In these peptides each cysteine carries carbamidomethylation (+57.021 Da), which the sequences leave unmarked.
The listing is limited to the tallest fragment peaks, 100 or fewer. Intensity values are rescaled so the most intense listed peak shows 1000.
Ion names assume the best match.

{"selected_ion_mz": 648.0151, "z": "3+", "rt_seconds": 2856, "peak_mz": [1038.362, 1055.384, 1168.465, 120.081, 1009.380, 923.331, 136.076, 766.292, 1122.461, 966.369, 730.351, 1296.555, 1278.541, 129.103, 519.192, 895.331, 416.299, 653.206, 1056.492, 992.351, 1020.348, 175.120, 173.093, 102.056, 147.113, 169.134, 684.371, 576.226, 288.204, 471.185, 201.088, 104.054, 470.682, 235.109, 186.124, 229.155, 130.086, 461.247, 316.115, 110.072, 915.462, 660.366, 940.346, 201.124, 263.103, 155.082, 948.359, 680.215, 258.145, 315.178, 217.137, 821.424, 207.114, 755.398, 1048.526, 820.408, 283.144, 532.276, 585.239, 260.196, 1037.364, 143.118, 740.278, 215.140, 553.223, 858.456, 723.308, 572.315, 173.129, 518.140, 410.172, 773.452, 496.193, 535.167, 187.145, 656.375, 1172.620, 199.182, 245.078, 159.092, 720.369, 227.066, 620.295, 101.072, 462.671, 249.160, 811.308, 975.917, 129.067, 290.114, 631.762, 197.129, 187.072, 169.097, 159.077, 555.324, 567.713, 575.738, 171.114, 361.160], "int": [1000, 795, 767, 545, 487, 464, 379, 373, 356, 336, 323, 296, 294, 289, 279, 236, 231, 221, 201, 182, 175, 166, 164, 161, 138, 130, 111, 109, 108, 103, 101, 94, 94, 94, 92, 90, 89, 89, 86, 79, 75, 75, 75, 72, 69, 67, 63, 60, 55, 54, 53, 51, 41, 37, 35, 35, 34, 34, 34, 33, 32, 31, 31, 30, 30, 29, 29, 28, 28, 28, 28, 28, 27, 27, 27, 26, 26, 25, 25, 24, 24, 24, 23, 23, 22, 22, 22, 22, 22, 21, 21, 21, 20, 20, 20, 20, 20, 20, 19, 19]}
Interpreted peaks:
y_1-H2O: 129.103
y_3: 416.299
b_10: 1056.492
imm. E: 102.056
y_1: 147.113
b_6: 684.371
y_1-NH3: 130.086
y_5: 660.366
b_7: 755.398
b_15++: 820.408
y_6: 773.452
a_6: 656.375
b_5: 555.324
Candidates:
#1 VREIGEAEGDLLEDIRK - 90%
Modified residues: none; Elemental formula: C82H140N24O30; Monoisotopic mass: 1941.0167 Da; Neutral mass: 1941.023 Da; Stretches of unproven order: V1-G5, E8-D10, E13-D14

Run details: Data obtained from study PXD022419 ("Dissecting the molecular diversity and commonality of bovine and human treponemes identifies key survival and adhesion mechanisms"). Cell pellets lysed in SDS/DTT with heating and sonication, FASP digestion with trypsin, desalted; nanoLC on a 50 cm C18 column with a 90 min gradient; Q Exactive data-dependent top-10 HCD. Recorded for this sample: material: cell pellet. Enzyme used for proteolysis: trypsin. Acquisition was done on Q Exactive.